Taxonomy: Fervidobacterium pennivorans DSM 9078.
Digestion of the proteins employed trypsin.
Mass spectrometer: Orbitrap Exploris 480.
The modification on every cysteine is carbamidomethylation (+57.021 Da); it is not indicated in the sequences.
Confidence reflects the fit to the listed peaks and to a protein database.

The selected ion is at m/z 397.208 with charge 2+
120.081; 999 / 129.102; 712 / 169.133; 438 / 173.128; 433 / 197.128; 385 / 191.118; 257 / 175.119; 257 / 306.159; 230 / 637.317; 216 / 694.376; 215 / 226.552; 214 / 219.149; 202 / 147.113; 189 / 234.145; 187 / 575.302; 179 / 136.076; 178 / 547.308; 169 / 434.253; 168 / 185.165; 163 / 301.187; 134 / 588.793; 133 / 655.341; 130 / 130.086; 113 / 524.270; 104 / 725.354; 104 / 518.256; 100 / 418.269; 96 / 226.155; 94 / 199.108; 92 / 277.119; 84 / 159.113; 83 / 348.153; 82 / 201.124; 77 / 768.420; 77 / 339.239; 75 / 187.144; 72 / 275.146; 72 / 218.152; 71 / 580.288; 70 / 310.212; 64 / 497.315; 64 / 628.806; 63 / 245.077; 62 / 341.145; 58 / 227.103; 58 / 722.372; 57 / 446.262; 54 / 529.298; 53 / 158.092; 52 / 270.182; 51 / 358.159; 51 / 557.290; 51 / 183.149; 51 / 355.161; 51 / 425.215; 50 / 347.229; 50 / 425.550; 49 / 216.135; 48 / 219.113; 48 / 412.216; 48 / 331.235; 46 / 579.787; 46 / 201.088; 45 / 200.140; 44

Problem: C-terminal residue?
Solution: Residue: lysine (K).

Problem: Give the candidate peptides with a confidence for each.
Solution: AFEDLAK (confident)

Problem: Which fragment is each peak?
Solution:
F immonium 120.081
y1-H2O 129.102
a2 191.118
y1 147.113
y5 575.302
y1-NH3 130.086
b3 348.153
y2-NH3 201.124
y2 218.152
y6 722.372
y4 446.262
internal-EDL 358.159
y5-H2O 557.290
b2 219.113
y3 331.235
y2-H2O 200.140

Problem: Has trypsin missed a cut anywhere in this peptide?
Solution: None.

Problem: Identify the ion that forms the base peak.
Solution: The peak at m/z 120.081 comes from F immonium, that is, the immonium ion of phenylalanine.